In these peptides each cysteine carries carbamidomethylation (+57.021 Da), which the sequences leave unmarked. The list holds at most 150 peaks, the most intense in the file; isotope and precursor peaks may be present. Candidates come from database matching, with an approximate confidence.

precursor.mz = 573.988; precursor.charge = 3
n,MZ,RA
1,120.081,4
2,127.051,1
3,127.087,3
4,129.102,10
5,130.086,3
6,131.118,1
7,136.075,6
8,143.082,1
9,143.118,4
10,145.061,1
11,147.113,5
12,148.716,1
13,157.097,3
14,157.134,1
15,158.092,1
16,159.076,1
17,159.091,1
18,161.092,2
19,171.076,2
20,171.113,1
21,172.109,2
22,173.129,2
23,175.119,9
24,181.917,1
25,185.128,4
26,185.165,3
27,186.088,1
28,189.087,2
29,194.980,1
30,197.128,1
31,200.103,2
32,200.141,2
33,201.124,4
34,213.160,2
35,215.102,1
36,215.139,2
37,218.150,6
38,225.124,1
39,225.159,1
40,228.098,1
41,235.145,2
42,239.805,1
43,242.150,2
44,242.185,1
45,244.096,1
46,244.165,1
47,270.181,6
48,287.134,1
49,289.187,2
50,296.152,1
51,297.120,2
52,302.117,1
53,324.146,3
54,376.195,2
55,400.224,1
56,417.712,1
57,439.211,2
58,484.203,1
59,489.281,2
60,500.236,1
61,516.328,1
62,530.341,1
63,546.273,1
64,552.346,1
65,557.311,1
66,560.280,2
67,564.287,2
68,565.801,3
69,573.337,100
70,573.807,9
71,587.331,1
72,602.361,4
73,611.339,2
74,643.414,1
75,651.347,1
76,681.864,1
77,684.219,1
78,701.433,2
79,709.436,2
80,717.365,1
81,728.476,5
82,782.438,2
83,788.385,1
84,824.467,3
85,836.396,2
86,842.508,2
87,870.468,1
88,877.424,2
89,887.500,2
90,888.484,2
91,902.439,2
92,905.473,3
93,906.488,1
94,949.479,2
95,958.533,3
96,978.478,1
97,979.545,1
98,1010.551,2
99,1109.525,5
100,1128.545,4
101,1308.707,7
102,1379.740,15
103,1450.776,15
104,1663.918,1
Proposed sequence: GVIAASAGNHAQGLALAAK
Estimated confidence: 99%
Modified residues: none; Monoisotopic mass: 1718.9428 Da; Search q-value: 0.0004
Assignments: 129.102: a2, 130.086: y1-NH3, 147.113: y1, 157.097: b2, 200.141: y2-H2O, 201.124: y2-NH3, 218.150: y2, 242.150: internal GLA, 242.185: a3, 270.181: b3, 287.134: internal ASAG, 289.187: y3, 611.339: y13(2+), 643.414: y7, 681.864: y15-NH3(2+), 782.438: y17(2+), 842.508: y9, 949.479: b11, 1308.707: y14, 1379.740: y15, 1450.776: y16

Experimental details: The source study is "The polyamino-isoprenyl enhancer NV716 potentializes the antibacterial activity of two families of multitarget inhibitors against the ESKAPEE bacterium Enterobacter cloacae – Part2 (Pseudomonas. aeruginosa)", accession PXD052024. Source species: Pseudomonas aeruginosa BWHPSA046. The digest was prepared with trypsin. Spectra were acquired on Q Exactive Plus. The software merged each recognised isotope cluster into one peak at charge 1.